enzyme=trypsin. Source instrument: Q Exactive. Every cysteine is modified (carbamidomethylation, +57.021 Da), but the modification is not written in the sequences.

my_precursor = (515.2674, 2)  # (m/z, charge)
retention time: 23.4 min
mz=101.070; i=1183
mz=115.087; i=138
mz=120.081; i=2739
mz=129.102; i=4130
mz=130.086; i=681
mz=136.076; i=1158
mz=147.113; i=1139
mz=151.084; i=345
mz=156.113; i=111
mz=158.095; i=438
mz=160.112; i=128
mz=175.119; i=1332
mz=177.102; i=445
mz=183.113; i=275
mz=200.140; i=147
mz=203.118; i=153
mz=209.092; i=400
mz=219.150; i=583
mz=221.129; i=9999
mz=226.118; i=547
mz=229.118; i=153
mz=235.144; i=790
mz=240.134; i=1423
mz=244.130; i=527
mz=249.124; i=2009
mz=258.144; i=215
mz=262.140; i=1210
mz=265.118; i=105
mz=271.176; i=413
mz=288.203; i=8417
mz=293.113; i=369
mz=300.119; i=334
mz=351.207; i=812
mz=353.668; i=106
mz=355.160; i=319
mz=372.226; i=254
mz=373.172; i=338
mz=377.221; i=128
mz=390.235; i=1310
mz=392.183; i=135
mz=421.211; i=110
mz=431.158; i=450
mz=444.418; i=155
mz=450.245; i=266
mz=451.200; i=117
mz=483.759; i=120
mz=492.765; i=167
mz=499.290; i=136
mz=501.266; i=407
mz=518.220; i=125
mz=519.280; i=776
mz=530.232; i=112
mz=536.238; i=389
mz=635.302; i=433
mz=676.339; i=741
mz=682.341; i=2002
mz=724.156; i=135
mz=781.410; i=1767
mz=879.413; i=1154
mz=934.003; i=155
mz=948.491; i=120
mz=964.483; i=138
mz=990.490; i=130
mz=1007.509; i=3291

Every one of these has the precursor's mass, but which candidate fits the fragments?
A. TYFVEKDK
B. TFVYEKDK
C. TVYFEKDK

B = TFVYEKDK.

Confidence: confident
Fragment matches:
120.081: imm. F
129.102: y1-H2O
130.086: y1-NH3
136.076: imm. Y
147.113: y1
221.129: a2
240.134: int EK-H2O
244.130: y2-H2O
249.124: b2
258.144: int EK
262.140: y2
265.118: int YE-CO
293.113: int YE
355.160: int EKD-H2O
372.226: y3-H2O
373.172: int EKD
390.235: y3
392.183: int VYE
421.211: int YEK
501.266: y4-H2O
519.280: y4
536.238: int YEKD
682.341: y5
781.410: y6